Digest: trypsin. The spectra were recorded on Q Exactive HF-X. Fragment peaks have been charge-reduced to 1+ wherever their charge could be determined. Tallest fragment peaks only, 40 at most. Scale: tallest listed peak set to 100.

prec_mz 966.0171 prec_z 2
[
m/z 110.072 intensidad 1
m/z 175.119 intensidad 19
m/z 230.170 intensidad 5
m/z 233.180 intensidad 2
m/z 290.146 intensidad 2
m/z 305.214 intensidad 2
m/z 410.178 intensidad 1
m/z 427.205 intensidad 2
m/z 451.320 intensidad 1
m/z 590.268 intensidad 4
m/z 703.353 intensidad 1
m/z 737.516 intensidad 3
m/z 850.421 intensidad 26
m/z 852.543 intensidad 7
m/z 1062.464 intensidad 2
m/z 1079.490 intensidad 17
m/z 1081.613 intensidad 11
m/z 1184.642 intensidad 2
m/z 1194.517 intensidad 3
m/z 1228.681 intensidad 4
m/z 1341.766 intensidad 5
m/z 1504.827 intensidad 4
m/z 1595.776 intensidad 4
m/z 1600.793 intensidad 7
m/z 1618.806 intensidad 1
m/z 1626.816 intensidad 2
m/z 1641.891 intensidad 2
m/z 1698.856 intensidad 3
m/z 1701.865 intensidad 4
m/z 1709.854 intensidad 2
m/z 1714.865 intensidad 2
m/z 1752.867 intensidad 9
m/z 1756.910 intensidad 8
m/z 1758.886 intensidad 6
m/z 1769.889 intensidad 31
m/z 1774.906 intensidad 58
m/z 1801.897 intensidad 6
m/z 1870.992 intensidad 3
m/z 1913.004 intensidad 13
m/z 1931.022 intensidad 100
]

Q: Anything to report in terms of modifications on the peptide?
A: Yes. To be listed: a TMTpro tag on the N-terminus and a TMTpro tag on K1.

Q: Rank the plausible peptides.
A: (+304.21)-K(+304.21)DNDFIYHDR - 0.99

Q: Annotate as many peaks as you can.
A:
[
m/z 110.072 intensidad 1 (H immonium)
m/z 175.119 intensidad 19 (y1)
m/z 230.170 intensidad 5 (unassigned)
m/z 233.180 intensidad 2 (unassigned)
m/z 290.146 intensidad 2 (y2)
m/z 305.214 intensidad 2 (intact tag)
m/z 410.178 intensidad 1 (y3-NH3)
m/z 427.205 intensidad 2 (y3)
m/z 451.320 intensidad 1 (unassigned)
m/z 590.268 intensidad 4 (y4)
m/z 703.353 intensidad 1 (y5)
m/z 737.516 intensidad 3 (b1)
m/z 850.421 intensidad 26 (y6)
m/z 852.543 intensidad 7 (b2)
m/z 1062.464 intensidad 2 (y8-NH3)
m/z 1079.490 intensidad 17 (y8)
m/z 1081.613 intensidad 11 (b4)
m/z 1184.642 intensidad 2 (unassigned)
m/z 1194.517 intensidad 3 (y9)
m/z 1228.681 intensidad 4 (b5)
m/z 1341.766 intensidad 5 (b6)
m/z 1504.827 intensidad 4 (b7)
m/z 1595.776 intensidad 4 (unassigned)
m/z 1600.793 intensidad 7 (unassigned)
m/z 1618.806 intensidad 1 (unassigned)
m/z 1626.816 intensidad 2 (unassigned)
m/z 1641.891 intensidad 2 (b8)
m/z 1698.856 intensidad 3 (unassigned)
m/z 1701.865 intensidad 4 (unassigned)
m/z 1709.854 intensidad 2 (unassigned)
m/z 1714.865 intensidad 2 (unassigned)
m/z 1752.867 intensidad 9 (unassigned)
m/z 1756.910 intensidad 8 (b9)
m/z 1758.886 intensidad 6 (unassigned)
m/z 1769.889 intensidad 31 (unassigned)
m/z 1774.906 intensidad 58 (unassigned)
m/z 1801.897 intensidad 6 (unassigned)
m/z 1870.992 intensidad 3 (unassigned)
m/z 1913.004 intensidad 13 (unassigned)
m/z 1931.022 intensidad 100 (precursor)
]

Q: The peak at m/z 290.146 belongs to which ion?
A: m/z 290.146 is labelled y2, which refers to the last 2 residues (DR), charge 1+.

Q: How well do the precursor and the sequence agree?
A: Calculated m/z 966.0170 implies an error of +0.1 ppm.

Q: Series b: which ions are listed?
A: b1, b2, b4, b5, b6, b7, b8 and b9.

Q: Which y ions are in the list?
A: y1, y2, y3, y4, y5, y6, y8 and y9.